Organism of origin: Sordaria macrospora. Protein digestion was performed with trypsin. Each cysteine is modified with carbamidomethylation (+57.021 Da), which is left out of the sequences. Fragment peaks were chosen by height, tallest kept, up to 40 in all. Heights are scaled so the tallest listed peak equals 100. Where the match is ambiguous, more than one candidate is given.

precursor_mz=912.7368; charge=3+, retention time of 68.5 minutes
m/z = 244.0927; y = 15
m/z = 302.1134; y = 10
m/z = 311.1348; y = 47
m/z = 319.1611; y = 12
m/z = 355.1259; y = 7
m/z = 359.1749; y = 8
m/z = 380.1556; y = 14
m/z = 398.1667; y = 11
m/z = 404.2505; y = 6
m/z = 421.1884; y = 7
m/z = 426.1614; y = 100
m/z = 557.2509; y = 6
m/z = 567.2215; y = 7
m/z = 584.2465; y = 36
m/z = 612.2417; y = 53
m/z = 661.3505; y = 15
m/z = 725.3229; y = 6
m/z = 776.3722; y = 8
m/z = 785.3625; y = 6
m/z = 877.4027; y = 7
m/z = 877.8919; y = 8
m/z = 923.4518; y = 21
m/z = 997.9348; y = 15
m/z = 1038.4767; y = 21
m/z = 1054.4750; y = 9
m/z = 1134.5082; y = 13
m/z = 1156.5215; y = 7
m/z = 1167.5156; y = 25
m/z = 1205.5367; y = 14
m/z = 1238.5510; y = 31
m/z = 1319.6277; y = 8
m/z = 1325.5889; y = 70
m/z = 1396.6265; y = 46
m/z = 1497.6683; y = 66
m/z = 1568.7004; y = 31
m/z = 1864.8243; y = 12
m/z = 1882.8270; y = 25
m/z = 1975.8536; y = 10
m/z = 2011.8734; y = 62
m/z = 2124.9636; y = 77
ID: [-18.0106]-EAQDWLEENAATASAEDFDEQKEK - 0.75
Precursor neutral mass: 2735.189 Da
Matched peaks: internal QD 244.0927, internal DW 302.1134, b3 311.1348, a4 398.1667, y3 404.2505, b4 426.1614, a5 584.2465, b5 612.2417, y5 661.3505, b6 725.3229, y6 776.3722, y16++ 877.4027, y7 923.4518, y18-NH3++ 997.9348, y8 1038.4767, y19-NH3++ 1054.4750, y9 1167.5156, y10 1238.5510, y11 1325.5889, y12 1396.6265, y13 1497.6683, y14 1568.7004, y17-H2O 1864.8243, y17 1882.8270, y18 2011.8734, y19 2124.9636